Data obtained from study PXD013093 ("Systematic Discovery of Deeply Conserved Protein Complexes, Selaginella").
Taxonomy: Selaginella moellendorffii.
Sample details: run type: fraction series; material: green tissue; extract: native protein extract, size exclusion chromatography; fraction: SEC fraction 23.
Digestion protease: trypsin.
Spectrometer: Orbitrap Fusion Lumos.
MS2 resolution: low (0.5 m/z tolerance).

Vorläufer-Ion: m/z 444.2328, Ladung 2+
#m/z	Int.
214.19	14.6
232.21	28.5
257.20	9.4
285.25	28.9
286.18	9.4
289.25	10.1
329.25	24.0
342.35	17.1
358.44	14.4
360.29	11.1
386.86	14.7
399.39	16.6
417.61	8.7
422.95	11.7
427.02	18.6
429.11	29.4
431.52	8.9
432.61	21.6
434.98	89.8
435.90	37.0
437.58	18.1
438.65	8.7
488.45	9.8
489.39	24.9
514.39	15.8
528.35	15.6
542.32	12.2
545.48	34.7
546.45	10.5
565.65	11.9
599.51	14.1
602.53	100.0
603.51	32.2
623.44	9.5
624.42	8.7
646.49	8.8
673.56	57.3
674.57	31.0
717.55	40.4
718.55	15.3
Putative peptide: GIDIEAGGR
Posterior probability: 99%
Alternative assignments: none in contention
Elemental formula: C36H62N12O14 | Mass error: +0.2 ppm | Explained intensity: 46% | Bond coverage: 6 of 8 | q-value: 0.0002 | Stretches of unproven order: G1-I2, G8-R9
Marked peaks:
m/z 214.19: y2-H2O+
m/z 232.21: y2+
m/z 289.25: y3+
m/z 360.29: y4+
m/z 399.39: b4+
m/z 434.98: precursor-H2O++
m/z 489.39: y5+
m/z 528.35: b5+
m/z 599.51: b6+
m/z 602.53: y6+
m/z 603.51: y6+ isotope
m/z 717.55: y7+
m/z 718.55: y7+ isotope